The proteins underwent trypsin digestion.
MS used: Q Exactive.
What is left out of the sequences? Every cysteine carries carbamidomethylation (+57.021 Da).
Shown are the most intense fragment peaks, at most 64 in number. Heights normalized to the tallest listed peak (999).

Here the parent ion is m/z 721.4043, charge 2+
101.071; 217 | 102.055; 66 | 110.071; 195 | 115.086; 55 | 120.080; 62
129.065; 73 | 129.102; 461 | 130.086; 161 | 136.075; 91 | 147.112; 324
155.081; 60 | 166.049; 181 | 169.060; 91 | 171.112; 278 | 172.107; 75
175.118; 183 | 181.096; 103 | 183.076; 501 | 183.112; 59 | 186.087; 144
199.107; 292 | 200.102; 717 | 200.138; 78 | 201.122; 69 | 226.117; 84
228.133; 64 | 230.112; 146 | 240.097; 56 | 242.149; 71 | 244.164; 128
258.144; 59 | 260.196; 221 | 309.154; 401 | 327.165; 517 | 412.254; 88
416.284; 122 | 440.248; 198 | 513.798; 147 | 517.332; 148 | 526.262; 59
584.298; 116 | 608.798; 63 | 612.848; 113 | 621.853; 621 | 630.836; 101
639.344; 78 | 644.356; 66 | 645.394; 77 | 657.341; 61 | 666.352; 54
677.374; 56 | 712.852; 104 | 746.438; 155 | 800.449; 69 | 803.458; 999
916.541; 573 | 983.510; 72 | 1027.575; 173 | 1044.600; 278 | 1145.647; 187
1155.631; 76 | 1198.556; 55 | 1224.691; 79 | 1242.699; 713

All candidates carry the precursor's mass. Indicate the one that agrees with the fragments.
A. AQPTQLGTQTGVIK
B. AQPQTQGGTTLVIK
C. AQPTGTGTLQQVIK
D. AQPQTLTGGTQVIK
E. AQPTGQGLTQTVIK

Choose A, AQPTQLGTQTGVIK.

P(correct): 99%
Fragment assignments:
immonium Q	101.071
y1-H2O+	129.102
y1-NH3+	130.086
y1+	147.112
internal LG	171.112
a2+	172.107
internal PT-H2O	181.096
b2-NH3+	183.076
internal PT	199.107
b2+	200.102
internal QP	226.117
internal TQ	230.112
internal QL	242.149
internal TGV	258.144
y2+	260.196
internal QPT-H2O	309.154
internal QPT	327.165
y4+	416.284
internal PTQL	440.248
y10-H2O++	513.798
y5+	517.332
b5+	526.262
y12-H2O++	612.848
y12++	621.853
b6+	639.344
y6+	645.394
y13-NH3++	677.374
y7+	746.438
y8+	803.458
y9+	916.541
y10-NH3+	1027.575
y10+	1044.600
y11+	1145.647
y12-H2O+	1224.691
y12+	1242.699